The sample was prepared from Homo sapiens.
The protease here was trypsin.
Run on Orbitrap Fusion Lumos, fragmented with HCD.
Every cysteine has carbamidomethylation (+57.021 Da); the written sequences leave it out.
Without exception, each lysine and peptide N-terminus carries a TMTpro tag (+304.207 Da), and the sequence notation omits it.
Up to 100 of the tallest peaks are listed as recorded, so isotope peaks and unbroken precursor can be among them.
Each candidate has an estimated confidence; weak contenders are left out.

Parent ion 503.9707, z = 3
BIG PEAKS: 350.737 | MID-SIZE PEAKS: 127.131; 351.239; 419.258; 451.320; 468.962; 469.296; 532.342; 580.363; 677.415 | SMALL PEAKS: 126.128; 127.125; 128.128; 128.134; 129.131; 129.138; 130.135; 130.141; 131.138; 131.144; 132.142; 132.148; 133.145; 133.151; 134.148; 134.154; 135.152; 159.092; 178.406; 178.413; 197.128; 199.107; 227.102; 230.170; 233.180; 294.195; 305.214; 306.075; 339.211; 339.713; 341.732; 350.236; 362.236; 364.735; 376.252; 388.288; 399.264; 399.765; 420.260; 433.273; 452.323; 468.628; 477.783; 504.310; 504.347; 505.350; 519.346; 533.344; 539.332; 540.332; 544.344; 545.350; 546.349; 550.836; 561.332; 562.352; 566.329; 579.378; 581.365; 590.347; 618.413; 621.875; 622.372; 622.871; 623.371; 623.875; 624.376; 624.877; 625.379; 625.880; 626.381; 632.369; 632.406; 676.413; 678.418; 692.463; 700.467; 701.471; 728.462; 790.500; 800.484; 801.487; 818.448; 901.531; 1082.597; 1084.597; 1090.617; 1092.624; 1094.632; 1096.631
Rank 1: QQAWIQK
ID confidence: good
Modified residues: only the fixed ones | Theoretical neutral mass: 1508.8960 Da | Bond coverage: 6 of 6 | From protein: Cell growth-regulating nucleolar protein (LYAR, Q9NX58) | Protein positions: 74-80 | Protein's organism: Homo sapiens | Precursor neutral mass: 1508.890 Da | Residues the ladder does not order: none
Fragment assignments:
451.320  y1
579.378  y2
692.463  y3
433.273  b1
561.332  b2
632.369  b3
818.448  b4
562.352  y2-NH3
159.092  imm. W
305.214  tag ion
126.128  tag reporter
127.125  tag reporter
127.131  tag reporter
128.128  tag reporter
128.134  tag reporter
129.131  tag reporter
129.138  tag reporter
130.135  tag reporter
130.141  tag reporter
131.138  tag reporter
131.144  tag reporter
132.142  tag reporter
132.148  tag reporter
133.145  tag reporter
133.151  tag reporter
134.148  tag reporter
134.154  tag reporter
135.152  tag reporter
452.323  y1 13C